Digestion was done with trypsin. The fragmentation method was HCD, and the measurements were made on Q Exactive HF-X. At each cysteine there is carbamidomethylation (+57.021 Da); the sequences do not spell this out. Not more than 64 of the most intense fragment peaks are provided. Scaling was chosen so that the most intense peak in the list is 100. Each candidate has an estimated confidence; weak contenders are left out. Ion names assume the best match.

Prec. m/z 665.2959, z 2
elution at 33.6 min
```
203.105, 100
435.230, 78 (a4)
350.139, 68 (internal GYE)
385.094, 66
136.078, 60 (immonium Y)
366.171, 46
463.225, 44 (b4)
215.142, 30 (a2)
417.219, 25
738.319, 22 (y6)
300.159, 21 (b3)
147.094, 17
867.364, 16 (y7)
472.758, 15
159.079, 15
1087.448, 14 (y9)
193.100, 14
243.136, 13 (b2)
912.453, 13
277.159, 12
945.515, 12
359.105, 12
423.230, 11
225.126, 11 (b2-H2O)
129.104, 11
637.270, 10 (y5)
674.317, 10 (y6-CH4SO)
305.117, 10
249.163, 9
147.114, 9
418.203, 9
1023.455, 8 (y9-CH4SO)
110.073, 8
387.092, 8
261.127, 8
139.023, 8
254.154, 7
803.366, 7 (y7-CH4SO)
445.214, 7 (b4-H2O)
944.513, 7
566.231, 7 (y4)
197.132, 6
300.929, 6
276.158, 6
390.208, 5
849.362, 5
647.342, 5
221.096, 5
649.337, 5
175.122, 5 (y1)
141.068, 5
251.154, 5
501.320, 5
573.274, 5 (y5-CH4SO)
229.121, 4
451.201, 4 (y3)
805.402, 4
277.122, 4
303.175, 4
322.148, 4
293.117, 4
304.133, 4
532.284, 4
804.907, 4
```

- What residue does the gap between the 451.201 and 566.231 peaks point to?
  The residue matching the gap of 115.030 is aspartate (D), residue mass 115.027.

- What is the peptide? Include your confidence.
  ELGYETADEM[Oxidation]R
ID confidence: 99%

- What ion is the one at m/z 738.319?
  m/z 738.319 is y6: the last 6 residues (TADEMR), charge 1+.